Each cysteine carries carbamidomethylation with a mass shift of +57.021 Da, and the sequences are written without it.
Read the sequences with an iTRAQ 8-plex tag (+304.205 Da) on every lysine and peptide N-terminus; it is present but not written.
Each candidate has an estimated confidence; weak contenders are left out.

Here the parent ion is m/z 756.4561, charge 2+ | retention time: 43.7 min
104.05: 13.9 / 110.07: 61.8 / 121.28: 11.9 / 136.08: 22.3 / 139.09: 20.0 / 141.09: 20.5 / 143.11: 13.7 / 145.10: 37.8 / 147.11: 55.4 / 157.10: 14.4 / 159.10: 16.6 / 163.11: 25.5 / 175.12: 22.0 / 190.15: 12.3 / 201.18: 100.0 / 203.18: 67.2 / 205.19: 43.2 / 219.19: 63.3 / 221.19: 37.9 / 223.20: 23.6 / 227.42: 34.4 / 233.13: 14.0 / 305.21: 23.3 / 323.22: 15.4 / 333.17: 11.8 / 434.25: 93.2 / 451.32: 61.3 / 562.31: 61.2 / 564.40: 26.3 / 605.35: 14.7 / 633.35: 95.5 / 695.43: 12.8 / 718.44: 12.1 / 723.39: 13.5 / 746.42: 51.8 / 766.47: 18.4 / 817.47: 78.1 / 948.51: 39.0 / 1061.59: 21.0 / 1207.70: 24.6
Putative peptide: EQAIAMLK, 99%
Modified residues: only the fixed ones
Chemical formula: C53[13C]14H118N16[15N]2O18S
Calculated mass: 1510.9003 Da
Precursor mass error: -1.7 ppm
Matched intensity: 43%
Backbone bonds with an ion: 7 of 7
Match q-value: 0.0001
Stretches of unproven order: none
Peaks accounted for: {"y(1)": 451.32, "y(2)": 564.40, "y(3)": 695.43, "y(4)": 766.47, "b(1)": 434.25, "b(2)": 562.31, "b(3)": 633.35, "b(4)": 746.42, "b(5)": 817.47, "b(6)": 948.51, "b(7)": 1061.59, "a(3)": 605.35, "Imm-M": 104.05, "tag ion": 305.21}

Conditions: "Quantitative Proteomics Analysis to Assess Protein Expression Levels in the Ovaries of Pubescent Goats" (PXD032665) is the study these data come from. Organism: Capra hircus. The sample: strain: Anhui white goat; material: ovary; itraq mix: prepubertal and pubertal ovaries. Digestion enzyme: trypsin. For these measurements the instrument was Q Exactive HF.